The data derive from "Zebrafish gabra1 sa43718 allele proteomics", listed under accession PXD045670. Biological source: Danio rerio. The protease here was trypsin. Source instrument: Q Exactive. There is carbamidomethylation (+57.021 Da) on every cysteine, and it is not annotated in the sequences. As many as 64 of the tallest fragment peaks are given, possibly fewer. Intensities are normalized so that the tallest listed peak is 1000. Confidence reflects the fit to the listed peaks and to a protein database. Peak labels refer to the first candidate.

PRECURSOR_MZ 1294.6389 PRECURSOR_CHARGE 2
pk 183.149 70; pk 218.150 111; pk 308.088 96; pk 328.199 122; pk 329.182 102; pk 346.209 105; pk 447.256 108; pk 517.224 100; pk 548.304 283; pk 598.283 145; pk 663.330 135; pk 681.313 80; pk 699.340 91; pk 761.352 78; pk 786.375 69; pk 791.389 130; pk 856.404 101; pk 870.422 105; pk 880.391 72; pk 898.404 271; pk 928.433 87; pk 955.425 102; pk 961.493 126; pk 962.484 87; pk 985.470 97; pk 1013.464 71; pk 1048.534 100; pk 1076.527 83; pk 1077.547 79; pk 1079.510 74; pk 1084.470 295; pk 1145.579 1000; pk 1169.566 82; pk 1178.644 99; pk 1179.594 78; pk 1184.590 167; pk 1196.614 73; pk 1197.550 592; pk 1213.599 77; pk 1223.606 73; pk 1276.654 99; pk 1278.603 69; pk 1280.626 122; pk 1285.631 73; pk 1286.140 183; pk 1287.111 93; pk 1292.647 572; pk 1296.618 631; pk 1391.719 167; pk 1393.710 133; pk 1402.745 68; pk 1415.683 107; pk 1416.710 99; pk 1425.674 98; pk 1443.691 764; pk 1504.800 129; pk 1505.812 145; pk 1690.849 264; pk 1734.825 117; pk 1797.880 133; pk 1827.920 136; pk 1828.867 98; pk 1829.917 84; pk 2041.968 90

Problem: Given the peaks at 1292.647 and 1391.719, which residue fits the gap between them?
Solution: That is a gap of 99.072, so it matches valine (V) (residue mass 99.068).

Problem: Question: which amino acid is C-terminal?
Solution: K = lysine.

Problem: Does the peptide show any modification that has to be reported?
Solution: No modifications to list.

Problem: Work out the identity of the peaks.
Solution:
218.150 → y(2) +AK
346.209 → y(3) +Q
447.256 → y(4) +T
548.304 → y(5) +T
663.330 → y(6) +D
791.389 → y(7) +Q
961.493 → y(9) +GL
1048.534 → y(10) +S
1145.579 → y(11) +P
1292.647 → y(12) +F
1391.719 → y(13) +V
1504.800 → y(14) +L
1690.849 → y(16) +GE
1827.920 → y(17) +H
1184.590 → y(23)++
761.352 → b(8)
898.404 → b(9) +H
955.425 → b(10) +G
1084.470 → b(11) +E
1197.550 → b(12) +L
1296.618 → b(13) +V
1443.691 → b(14) +F
1797.880 → b(18)
328.199 → y(3)-H2O
329.182 → y(3)-NH3
880.391 → b(9)-H2O
1278.603 → b(13)-H2O
1425.674 → b(14)-H2O
1285.631 → prec-H2O++
598.283 → internal PSGLQD
1286.140 → prec-H2O++ 13C
1505.812 → y(14) 13C

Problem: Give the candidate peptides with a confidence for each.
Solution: YGPLSGGEHGELVFPSGLQDTTQAK (very high, 99%)

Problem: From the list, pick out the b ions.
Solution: b8, b9, b10, b11, b12, b13, b14 and b18.

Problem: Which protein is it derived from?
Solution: Tenascin isoform X1 (tncb, A0AC58JH92), residues 991 to 1015.

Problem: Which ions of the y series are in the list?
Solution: y2, y3, y4, y5, y6, y7, y9, y10, y11, y12, y13, y14, y16, y17 and y23.

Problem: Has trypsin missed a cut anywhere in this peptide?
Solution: Count: 0.